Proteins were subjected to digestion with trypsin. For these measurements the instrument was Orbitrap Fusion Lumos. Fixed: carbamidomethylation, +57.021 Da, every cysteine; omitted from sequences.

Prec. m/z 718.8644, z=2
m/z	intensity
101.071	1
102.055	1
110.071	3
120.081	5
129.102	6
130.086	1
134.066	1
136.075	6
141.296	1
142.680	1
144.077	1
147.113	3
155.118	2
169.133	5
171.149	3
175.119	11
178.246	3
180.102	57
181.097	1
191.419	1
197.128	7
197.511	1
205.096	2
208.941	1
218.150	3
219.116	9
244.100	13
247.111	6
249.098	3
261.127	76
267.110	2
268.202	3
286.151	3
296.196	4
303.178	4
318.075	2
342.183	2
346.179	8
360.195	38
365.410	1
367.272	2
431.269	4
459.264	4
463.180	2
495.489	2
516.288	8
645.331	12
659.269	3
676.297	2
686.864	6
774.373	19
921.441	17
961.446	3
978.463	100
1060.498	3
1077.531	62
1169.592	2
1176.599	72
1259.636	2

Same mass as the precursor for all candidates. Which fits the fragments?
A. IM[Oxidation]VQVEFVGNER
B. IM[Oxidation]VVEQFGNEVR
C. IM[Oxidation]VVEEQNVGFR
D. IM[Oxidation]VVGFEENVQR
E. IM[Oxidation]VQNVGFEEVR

D, that is, IM[Oxidation]VVGFEENVQR. b and y ion matches: 5 for A, 7 for B, 7 for C, 12 for D and 5 for E.

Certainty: very strong, 99%
Labelled peaks:
101.071	imm(Q)
102.055	imm(E)
120.081	imm(F)
175.119	y1
197.128	b2-CH4SO
205.096	internal GF
219.116	internal M[Oxidation]V-CO
247.111	internal M[Oxidation]V
261.127	b2
286.151	y2-NH3
296.196	b3-CH4SO
303.178	y2
342.183	b3-H2O
346.179	internal M[Oxidation]VV
360.195	b3
431.269	a4
459.264	b4
463.180	internal GFEE
516.288	b5
645.331	y5
686.864	precursor-CH4SO++
774.373	y6
921.441	b8
961.446	y8-NH3
978.463	y8
1060.498	y9-NH3
1077.531	y9
1176.599	y10
1259.636	y11-CH4SO